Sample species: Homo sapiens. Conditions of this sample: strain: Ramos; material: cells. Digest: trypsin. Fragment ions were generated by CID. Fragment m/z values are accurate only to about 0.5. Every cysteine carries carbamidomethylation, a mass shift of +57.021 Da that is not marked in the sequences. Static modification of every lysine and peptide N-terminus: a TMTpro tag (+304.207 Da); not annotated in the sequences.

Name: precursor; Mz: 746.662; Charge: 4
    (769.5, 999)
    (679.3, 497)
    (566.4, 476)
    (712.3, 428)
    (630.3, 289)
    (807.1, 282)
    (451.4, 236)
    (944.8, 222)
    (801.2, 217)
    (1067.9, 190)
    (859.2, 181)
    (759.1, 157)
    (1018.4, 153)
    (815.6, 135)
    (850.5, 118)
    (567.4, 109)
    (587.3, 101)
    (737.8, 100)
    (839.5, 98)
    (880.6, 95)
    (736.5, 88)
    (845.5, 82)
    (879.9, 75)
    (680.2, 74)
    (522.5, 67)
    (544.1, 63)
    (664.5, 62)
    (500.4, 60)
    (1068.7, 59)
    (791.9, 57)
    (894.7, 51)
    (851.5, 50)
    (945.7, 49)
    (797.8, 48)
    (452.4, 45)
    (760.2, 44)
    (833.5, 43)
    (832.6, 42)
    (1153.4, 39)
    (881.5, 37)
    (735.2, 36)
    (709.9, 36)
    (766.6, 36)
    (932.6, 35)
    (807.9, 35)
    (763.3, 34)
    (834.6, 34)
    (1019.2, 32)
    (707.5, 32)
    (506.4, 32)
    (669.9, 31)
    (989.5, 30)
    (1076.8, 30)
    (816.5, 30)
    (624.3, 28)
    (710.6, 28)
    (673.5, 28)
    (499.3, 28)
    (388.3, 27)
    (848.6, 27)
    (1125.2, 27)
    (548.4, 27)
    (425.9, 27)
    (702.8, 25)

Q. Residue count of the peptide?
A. Residue count: 18.

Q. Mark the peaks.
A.
451.4 y1
566.4 y2
679.3 y3
736.5 y4
850.5 y5
839.5 b4
815.6 b9^2+
879.9 b10^2+
944.8 b11^2+
1018.4 b12^2+
1067.9 b13^2+
832.6 y5-H2O
833.5 y5-NH3
759.1 b8^2+ or y15^3+
452.4 y1 iso1
567.4 y2 iso1
680.2 y3 iso1
851.5 y5 iso1

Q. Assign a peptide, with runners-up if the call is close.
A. EFEEASSKLEEFVNGLDK (secure)

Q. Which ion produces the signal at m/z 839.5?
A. mz=839.5; ion=b4; description=the first 4 residues (EFEE), charge 1+

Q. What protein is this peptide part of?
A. Regulation of nuclear pre-mRNA domain-containing protein 2 (RPRD2, Q5VT52), residues 242 to 259.

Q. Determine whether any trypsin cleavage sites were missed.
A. Yes, 1: after K8.